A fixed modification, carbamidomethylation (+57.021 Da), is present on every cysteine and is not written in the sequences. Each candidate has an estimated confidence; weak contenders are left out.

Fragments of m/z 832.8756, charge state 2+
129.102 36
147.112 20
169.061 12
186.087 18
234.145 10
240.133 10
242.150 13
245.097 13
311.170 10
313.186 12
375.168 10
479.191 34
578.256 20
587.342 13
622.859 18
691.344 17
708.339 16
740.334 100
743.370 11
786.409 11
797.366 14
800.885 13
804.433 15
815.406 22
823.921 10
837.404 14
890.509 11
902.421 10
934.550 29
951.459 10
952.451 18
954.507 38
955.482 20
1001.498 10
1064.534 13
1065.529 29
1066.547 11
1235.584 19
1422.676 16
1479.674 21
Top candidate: GQPM(ox)DGCVLLVGCDK, probability 99%
Modifications: oxidation on M4 | Calculated monoisotopic mass: 1663.7368 Da | Cleavages seen: 7 of 14 | Neutral mass: 1663.737 Da
Ion assignments:
y_13++: 740.334
y_1-H2O: 129.102
y_4: 479.191
y_13: 1479.674
y_1: 147.112
y_5: 578.256
y_11: 1235.584
b_2: 186.087
y_6: 691.344
y_13-CH4SO++: 708.339
y_7: 804.433
b_2-NH3: 169.061
y_7-H2O: 786.409

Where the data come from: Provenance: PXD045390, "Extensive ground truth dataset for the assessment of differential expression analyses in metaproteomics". Proteins were digested with trypsin. Fragment spectra were generated by HCD and measured on Orbitrap Exploris 480.